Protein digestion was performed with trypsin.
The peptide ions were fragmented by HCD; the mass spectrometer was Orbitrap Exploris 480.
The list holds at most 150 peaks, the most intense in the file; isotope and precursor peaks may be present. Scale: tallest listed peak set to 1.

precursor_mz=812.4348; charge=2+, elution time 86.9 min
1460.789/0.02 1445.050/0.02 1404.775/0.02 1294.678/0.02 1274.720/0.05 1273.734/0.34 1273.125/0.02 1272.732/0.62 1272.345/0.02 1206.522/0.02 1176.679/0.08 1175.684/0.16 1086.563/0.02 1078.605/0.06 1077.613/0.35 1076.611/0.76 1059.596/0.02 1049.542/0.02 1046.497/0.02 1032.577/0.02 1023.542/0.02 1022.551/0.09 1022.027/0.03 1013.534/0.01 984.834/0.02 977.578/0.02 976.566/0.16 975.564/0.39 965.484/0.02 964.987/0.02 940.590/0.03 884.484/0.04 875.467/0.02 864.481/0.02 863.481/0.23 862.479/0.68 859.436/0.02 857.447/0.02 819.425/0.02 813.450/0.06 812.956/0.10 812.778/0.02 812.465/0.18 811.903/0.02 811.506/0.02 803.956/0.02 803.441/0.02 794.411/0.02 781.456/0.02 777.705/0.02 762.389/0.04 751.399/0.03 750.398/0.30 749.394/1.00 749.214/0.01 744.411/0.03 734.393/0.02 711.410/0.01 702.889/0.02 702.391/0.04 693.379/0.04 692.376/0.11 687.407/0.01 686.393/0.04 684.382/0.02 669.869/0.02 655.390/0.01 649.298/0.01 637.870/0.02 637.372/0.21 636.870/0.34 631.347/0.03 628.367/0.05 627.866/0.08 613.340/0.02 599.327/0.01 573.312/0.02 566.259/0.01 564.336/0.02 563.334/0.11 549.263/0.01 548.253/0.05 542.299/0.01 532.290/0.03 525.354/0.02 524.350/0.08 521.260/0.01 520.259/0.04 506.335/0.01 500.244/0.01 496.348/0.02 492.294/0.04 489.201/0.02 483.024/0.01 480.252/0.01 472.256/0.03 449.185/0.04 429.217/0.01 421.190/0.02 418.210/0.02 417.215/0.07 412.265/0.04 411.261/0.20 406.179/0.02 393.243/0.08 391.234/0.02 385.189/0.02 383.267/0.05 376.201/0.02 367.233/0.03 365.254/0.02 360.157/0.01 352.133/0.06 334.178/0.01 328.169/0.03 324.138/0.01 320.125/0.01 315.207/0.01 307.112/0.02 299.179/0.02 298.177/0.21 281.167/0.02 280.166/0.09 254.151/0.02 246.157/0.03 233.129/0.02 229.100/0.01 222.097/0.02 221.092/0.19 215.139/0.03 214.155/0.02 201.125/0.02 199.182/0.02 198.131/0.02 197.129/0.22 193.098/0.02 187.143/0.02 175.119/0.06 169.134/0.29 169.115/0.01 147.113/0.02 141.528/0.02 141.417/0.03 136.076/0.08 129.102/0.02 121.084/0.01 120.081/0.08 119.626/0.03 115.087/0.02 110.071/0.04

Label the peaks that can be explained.
y1 +R = 175.119; y2 +A = 246.157; y4 +VF = 492.294; y5 +A = 563.334; y6 +E = 692.376; y7 +G = 749.394; y8 +I = 862.479; y9 +L = 975.564; y10 +T = 1076.611; y11 +V = 1175.684; y12 +P = 1272.732; y12++ = 636.870; y13++ +M = 702.391; y14 +G = 1460.789; b2 +YG = 221.092; b3 +M = 352.133; b4 +P = 449.185; b5 +V = 548.253; b6 +T = 649.298; b7 +L = 762.389; b8 +I = 875.467; y3-NH3 = 376.201; y12-H2O++ = 627.866; a2 = 193.098; a3 = 324.138; a4 = 421.190; a5 = 520.259; a7 = 734.393; internal-PV-CO = 169.134; internal-TL-CO = 187.143; internal-PV = 197.129; internal-VT = 201.125; internal-TL = 215.139; internal-MP = 229.100; internal-PVT-H2O = 280.166; internal-PVT = 298.177; internal-MPV = 328.169; internal-GMPV = 385.189; internal-PVTL = 411.261; internal-MPVT = 429.217; imm. F = 120.081; imm. Y = 136.076; imm. F isotope = 121.084; internal-PV isotope = 198.131; b2 isotope = 222.097; internal-PVT-H2O isotope = 281.167; internal-PVT isotope = 299.179; internal-PVTL isotope = 412.265; a5 isotope = 521.260; y5 isotope = 564.336; y12-H2O++ isotope = 628.367; y12++ isotope = 637.372; y12++ 2nd isotope = 637.870; y6 isotope = 693.379; y13++ isotope = 702.889; y7 isotope = 750.398; y7 2nd isotope = 751.399; y8 isotope = 863.481; y8 2nd isotope = 864.481; y9 isotope = 976.566; y9 2nd isotope = 977.578; y10 isotope = 1077.613; y11 isotope = 1176.679; y12 isotope = 1273.734

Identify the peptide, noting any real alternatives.
YGMPVTLIGEAVFAR
Estimated probability: 0.99